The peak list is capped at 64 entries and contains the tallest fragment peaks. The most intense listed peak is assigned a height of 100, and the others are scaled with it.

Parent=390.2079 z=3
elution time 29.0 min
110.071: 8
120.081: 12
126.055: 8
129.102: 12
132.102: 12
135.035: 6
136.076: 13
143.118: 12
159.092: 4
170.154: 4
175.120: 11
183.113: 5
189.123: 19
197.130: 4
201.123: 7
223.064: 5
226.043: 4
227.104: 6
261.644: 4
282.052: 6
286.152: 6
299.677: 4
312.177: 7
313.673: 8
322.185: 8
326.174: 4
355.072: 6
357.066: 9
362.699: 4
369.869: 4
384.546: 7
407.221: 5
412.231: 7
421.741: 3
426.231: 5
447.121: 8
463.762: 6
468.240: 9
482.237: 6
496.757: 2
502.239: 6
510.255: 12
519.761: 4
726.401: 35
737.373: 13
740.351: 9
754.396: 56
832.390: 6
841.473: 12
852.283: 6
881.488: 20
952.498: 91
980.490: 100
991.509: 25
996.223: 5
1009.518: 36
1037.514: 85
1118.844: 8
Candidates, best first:
* RERPSQPEGL (prob. 0.99)
Elemental formula: C48H81N17O17; Cleavages seen: 6 of 9; Source protein: Eukaryotic translation initiation factor 4 gamma 1 (EIF4G1, Q04637); Protein positions: 1195-1204; Organism: Homo sapiens; Neutral mass: 1167.602 Da; Residues whose order the peaks leave open: R1-E2, R3-S5
Peak assignments: 132.102 y1, 189.123 y2, 286.152 b2, 313.673 b5++, 754.396 b6, 426.231 b7++, 980.490 b8, 1037.514 b9, 261.644 b4-NH3++, 737.373 b6-NH3, 482.237 b8-NH3++, 510.255 b9-H2O++, 726.401 a6, 952.498 a8, 1009.518 a9, 227.104 internal-PE

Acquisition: The sample comes from Homo sapiens. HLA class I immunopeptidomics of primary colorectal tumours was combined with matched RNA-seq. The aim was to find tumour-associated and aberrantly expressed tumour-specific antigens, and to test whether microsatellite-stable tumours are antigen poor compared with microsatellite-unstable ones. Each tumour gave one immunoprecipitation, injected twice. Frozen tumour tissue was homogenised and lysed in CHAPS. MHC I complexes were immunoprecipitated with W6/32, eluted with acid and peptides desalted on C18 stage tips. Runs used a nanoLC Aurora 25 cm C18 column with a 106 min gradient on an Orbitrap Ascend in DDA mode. No protease was added before measurement. Spectra from Orbitrap Ascend.